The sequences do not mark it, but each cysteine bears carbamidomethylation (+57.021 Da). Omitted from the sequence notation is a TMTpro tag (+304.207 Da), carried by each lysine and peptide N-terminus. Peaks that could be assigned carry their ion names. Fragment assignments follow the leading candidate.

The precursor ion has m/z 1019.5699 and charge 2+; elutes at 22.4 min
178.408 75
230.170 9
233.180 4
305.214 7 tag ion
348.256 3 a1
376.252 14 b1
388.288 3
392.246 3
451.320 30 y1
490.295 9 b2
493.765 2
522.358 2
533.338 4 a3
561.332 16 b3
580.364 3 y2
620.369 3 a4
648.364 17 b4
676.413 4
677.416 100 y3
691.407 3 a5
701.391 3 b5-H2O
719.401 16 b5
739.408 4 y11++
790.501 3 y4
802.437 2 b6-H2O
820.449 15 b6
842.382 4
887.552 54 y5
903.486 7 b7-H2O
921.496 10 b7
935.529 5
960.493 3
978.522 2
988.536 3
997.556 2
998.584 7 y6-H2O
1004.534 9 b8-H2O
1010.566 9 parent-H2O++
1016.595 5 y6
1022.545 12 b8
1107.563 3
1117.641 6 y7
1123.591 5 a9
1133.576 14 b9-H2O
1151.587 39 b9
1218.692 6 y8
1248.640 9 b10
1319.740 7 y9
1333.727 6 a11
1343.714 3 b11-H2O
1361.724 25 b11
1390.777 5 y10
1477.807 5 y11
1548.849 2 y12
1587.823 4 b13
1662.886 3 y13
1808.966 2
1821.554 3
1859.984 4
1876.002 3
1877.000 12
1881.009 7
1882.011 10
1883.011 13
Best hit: ANASATTTEPLPEK - high
Monoisotopic mass: 2037.1239 Da
Precursor error: +0.6 ppm
Share of listed intensity explained: 74%
Bonds covered: 13 of 13
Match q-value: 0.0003
From protein: Tumor protein D52 (TPD52, P55327)
Termini: one end was not made by the enzyme

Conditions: Sample: Homo sapiens. Proteins were subjected to digestion with trypsin. Instrument and fragmentation method: Orbitrap Fusion Lumos, HCD.